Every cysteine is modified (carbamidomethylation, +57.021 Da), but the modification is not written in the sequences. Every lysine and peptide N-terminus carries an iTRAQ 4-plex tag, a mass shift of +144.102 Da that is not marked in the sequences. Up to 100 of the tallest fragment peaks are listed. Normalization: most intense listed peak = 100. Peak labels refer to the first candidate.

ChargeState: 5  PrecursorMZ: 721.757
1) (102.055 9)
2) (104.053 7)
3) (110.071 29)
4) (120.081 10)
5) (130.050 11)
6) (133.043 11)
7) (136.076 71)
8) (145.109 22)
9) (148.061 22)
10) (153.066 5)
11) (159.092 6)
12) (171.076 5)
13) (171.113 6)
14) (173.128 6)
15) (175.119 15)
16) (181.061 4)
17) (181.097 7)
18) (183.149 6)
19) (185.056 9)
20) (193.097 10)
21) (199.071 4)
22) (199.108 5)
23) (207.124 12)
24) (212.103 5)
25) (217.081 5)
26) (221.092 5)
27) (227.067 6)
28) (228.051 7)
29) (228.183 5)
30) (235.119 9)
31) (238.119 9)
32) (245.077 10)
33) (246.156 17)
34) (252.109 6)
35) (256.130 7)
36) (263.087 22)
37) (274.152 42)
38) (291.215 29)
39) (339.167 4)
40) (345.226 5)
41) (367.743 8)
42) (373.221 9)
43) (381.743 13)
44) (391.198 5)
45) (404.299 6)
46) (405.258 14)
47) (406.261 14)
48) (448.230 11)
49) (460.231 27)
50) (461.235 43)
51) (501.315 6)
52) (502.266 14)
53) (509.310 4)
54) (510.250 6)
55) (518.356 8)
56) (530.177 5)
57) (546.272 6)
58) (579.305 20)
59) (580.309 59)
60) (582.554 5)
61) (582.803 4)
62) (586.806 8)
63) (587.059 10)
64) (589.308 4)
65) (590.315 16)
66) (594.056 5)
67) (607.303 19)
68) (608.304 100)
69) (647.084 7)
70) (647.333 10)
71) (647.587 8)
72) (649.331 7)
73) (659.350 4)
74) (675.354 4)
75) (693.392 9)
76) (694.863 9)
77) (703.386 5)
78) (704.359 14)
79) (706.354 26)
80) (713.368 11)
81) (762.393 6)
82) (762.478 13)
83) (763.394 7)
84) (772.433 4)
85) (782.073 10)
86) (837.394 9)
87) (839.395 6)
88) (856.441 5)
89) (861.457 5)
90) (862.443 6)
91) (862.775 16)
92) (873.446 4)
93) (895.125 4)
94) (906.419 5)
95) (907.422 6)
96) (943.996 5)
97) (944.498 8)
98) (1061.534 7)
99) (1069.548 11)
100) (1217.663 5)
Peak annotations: y1 at 148.061, y2 at 263.087, b1 at 246.156, b2 at 518.356, b4 at 762.478, b4++ at 381.743, b8 at 1217.663, b10++ at 694.863, b11++ at 763.394, b14++ at 943.996, b15+++ at 675.354, b16++ at 1069.548, b16+++ at 713.368, b20+++ at 862.443, y1-H2O at 130.050, y2-H2O at 245.077, b13-H2O++ at 861.457, int. PTG-H2O at 238.119, int. PTG at 256.130, int. NPHV at 448.230, imm. E at 102.055, imm. H at 110.071, imm. F at 120.081, imm. Y at 136.076, imm. W at 159.092, tag ion at 145.109, b20+++ iso1 at 862.775, b14++ iso1 at 944.498
Leading candidate: TKPFPWGDGNHTLFHNPHVNPLPTGYEDE
P(correct): 0.90
Runners-up: none found
Mods: only the fixed ones; Molecular formula: C160[13C]6H234N42[15N]2O47; Monoisotopic mass: 3603.7415 Da; Intensity explained: 32%; Protein: Cytochrome c oxidase subunit 6A1, mitochondrial (Cox6a1, P43024); Residues: 83-111; Organism: Mus musculus

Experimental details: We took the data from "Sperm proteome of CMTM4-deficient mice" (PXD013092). The sample comes from Mus musculus. Sample conditions: material: sperm; itraq mix: Cmtm4 knockout and wild type. Proteolysis: trypsin. Spectra were acquired on Q Exactive.